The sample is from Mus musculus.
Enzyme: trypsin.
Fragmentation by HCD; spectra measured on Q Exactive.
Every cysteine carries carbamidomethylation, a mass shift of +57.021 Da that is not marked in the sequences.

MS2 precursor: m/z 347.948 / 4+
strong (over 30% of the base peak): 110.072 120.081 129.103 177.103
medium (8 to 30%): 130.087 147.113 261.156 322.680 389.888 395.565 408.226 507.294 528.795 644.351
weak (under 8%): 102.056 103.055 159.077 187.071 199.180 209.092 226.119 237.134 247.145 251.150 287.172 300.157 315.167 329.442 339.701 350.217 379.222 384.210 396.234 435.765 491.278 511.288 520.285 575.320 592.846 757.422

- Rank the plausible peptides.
  GFKGELIHVFNK 99%

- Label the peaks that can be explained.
  - immonium E, 102.06
- immonium H, 110.07
- immonium F, 120.08
- y1-H2O+, 129.10
- y1-NH3+, 130.09
- y1+, 147.11
- int GE-CO, 159.08
- a2+, 177.10
- int GE, 187.07
- int HV, 237.13
- int VF, 247.15
- int IH, 251.15
- y2+, 261.16
- int GEL, 300.16
- int KGE, 315.17
- y5++, 322.68
- int IHV, 350.22
- y6++, 379.22
- y10+++, 395.57
- y3+, 408.23
- y7++, 435.77
- b9++, 491.28
- y4+, 507.29
- y9-NH3++, 520.29
- y9++, 528.80
- y10++, 592.85
- y5+, 644.35

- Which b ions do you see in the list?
  b9.